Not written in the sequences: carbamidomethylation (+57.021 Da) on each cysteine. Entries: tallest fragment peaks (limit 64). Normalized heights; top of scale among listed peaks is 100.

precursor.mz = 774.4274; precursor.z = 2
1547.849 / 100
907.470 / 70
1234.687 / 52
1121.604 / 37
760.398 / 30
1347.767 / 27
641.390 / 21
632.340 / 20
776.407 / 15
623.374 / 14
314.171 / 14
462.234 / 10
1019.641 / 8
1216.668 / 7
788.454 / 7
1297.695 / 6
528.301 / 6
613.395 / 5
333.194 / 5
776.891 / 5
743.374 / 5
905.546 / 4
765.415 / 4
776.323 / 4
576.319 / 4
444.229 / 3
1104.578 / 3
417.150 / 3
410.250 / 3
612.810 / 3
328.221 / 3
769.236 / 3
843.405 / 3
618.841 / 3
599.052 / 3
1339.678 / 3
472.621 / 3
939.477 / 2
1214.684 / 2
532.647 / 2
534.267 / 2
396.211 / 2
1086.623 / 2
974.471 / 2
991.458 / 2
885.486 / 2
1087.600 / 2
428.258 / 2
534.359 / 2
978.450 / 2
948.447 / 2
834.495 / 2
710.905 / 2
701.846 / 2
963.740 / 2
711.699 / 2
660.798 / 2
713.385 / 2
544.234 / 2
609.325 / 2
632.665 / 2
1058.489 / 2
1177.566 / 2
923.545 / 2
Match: EAILK[hydroxyisobutyryl]FQGLEWK (90%)
Molecular formula: C74H114N16O20
Calculated mass: 1546.8395 Da
Error: +0.5 ppm
Matched intensity: 77%
Bond coverage: 8 of 11
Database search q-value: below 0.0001
From protein: ATP-binding cassette sub-family B member 6 (Abcb6, Q9DC29)
Residues: 478-489
Protein's organism: Mus musculus
Observed mass: 1546.840 Da
Residues whose order the peaks leave open: E1-A2, G8-L9, W11-K12
Peak labels: y2 333.194 | y3 462.234 | y5 632.340 | y6 760.398 | y7 907.470 | y8 1121.604 | y9 1234.687 | y10 1347.767 | b3 314.171 | b5 641.390 | b6 788.454 | b9 1086.623 | y3-H2O 444.229 | y6-NH3 743.374 | y8-NH3 1104.578 | y9-H2O 1216.668 | y9-NH3^2+ 609.325 | b5-H2O 623.374 | a5 613.395 | p-H2O^2+ 765.415 | p 1547.849 | int. LK[hydroxyisobutyryl] 328.221

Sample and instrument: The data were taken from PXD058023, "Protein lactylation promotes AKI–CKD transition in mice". The sample was obtained from Mus musculus. The protease used was trypsin. Acquisition instrument: timsTOF Pro. Note that fragments of known charge are reported as if singly charged.